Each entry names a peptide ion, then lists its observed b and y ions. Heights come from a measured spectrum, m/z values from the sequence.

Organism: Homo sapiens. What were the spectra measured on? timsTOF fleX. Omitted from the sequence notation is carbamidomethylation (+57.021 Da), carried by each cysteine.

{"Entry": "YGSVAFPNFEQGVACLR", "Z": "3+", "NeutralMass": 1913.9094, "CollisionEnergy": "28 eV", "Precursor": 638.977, "mz_array": [221.092, 407.193, 448.234, 478.230, 519.271, 540.269, 618.339, 625.298, 645.817, 675.361, 719.351, 722.351, 754.869, 803.419, 804.404, 836.394, 932.462, 983.462, 1079.530, 1112.505, 1290.626, 1297.585], "intensity_array": [51, 42, 47, 34, 50, 62, 58, 47, 60, 100, 38, 60, 46, 84, 57, 16, 42, 36, 19, 77, 23, 58], "ion": ["b2", "b4", "y3", "b5", "y4", "y9²⁺", "y5", "b6", "y11²⁺", "y6", "y12²⁺", "b7", "y13²⁺", "y7", "y14²⁺", "b8", "y8", "b9", "y9", "b10", "y11", "b12"]}

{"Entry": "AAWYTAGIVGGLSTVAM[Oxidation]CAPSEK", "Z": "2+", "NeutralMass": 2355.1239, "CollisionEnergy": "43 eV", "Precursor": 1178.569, "mz_array": [531.277, 691.308, 1196.529, 1309.613, 1366.634], "intensity_array": [36, 69, 25, 25, 100], "ion": ["y5", "y6", "y11", "y12", "y13"]}

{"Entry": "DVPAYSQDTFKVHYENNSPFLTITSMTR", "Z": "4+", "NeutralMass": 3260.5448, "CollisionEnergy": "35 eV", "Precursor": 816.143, "mz_array": [383.193, 494.239, 583.816, 595.287, 627.332, 708.371, 809.419, 876.373, 922.503, 1004.955, 1048.471, 1170.532, 1277.598], "intensity_array": [46, 68, 62, 32, 52, 79, 52, 77, 99, 85, 100, 96, 89], "ion": ["b4", "y4", "y10²⁺", "y5", "y11²⁺", "y6", "y7", "b8", "y8", "b17²⁺", "b18²⁺", "b20²⁺", "b22²⁺"]}

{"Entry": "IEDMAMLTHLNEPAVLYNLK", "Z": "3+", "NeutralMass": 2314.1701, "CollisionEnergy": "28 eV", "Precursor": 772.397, "mz_array": [243.134, 358.161, 459.276, 489.201, 521.738, 537.303, 560.238, 635.302, 637.361, 650.387, 699.823, 749.456, 783.868, 804.363, 812.956, 833.402, 878.477, 889.944, 913.995, 917.545, 979.516, 1037.029, 1046.588, 1101.550, 1155.554, 1160.631, 1398.639], "intensity_array": [61, 30, 24, 35, 76, 34, 59, 54, 10, 8, 40, 50, 100, 41, 60, 36, 51, 35, 72, 81, 29, 71, 29, 59, 27, 28, 24], "ion": ["b2", "b3", "y8²⁺", "b4", "b9²⁺", "y4", "b5", "b11²⁺", "y11²⁺", "y5", "b12²⁺", "y6", "b14²⁺", "b7", "y14²⁺", "b15²⁺", "y15²⁺", "b16²⁺", "y16²⁺", "y8", "y17²⁺", "y18²⁺", "y9", "y19²⁺", "b10", "y10", "b12"]}

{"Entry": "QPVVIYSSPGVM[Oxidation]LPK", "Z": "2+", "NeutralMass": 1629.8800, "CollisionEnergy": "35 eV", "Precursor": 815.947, "mz_array": [424.255, 603.353, 660.375, 844.460, 931.492, 1094.555, 1207.639, 1306.708], "intensity_array": [100, 49, 48, 44, 9, 31, 30, 10], "ion": ["b4", "y5", "y6", "y8", "y9", "y10", "y11", "y12"]}

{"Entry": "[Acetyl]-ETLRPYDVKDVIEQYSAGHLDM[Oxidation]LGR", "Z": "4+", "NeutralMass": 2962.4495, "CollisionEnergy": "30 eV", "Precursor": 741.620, "mz_array": [630.317, 639.346, 736.393, 746.846, 803.388, 852.922, 917.436, 1054.021, 1358.695], "intensity_array": [100, 78, 61, 56, 50, 50, 53, 52, 7], "ion": ["b10²⁺", "b5", "b12²⁺", "y13²⁺", "y14²⁺", "y15²⁺", "b7", "b18²⁺", "b11"]}

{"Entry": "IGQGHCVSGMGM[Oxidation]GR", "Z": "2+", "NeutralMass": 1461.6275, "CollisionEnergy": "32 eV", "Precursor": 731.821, "mz_array": [493.252, 624.259, 653.282, 711.291, 752.351, 810.360, 970.390, 1107.449, 1164.471], "intensity_array": [98, 82, 84, 46, 40, 100, 84, 64, 50], "ion": ["b5", "y6", "b6", "y7", "b7", "y8", "y9", "y10", "y11"]}

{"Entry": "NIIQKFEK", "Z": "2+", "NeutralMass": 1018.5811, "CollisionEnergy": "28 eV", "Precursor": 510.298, "mz_array": [423.224, 551.319, 679.377, 744.440, 792.461, 873.483, 905.545], "intensity_array": [5, 30, 36, 50, 100, 16, 29], "ion": ["y3", "y4", "y5", "b6", "y6", "b7", "y7"]}

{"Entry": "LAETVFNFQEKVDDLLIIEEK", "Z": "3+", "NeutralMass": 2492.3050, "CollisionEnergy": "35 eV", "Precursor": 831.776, "mz_array": [314.171, 405.198, 415.219, 514.287, 518.282, 544.298, 631.366, 654.335, 703.869, 722.401, 744.450, 775.398, 786.430, 818.896, 857.534, 859.964, 916.986, 931.980, 972.561, 990.520, 1040.054, 1087.588, 1090.578, 1155.099, 1190.618], "intensity_array": [73, 42, 35, 75, 100, 56, 23, 47, 24, 29, 12, 39, 59, 82, 57, 44, 57, 75, 10, 69, 22, 31, 43, 54, 8], "ion": ["b3", "y3", "b4", "b5", "y4", "y9²⁺", "y5", "b11²⁺", "b12²⁺", "y12²⁺", "y6", "b7", "y13²⁺", "b14²⁺", "y7", "y14²⁺", "y15²⁺", "b16²⁺", "y8", "y16²⁺", "y17²⁺", "y9", "y18²⁺", "y19²⁺", "y20²⁺"]}

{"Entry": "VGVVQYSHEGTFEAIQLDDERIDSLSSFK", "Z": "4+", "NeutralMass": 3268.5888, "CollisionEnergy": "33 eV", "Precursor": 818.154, "mz_array": [256.166, 468.245, 483.293, 500.248, 579.283, 581.329, 591.312, 646.356, 652.817, 668.361, 706.339, 717.338, 733.388, 752.857, 762.881, 826.910, 870.447, 873.428, 883.452, 918.971, 929.970, 983.492, 987.484, 999.489, 1057.026, 1136.061, 1157.559, 1394.159, 1433.670, 1504.707, 1652.813], "intensity_array": [42, 29, 39, 37, 73, 54, 48, 27, 53, 52, 41, 44, 26, 57, 51, 100, 32, 37, 54, 53, 28, 58, 29, 25, 22, 41, 14, 46, 13, 29, 38], "ion": ["b3", "y4", "b5", "b9²⁺", "b11²⁺", "y5", "y10²⁺", "b6", "b12²⁺", "y6", "y12²⁺", "b13²⁺", "b7", "b14²⁺", "y13²⁺", "y14²⁺", "b8", "b16²⁺", "y15²⁺", "y16²⁺", "b17²⁺", "y17²⁺", "b18²⁺", "b9", "y18²⁺", "y20²⁺", "b11", "y24²⁺", "b13", "b14", "y14"]}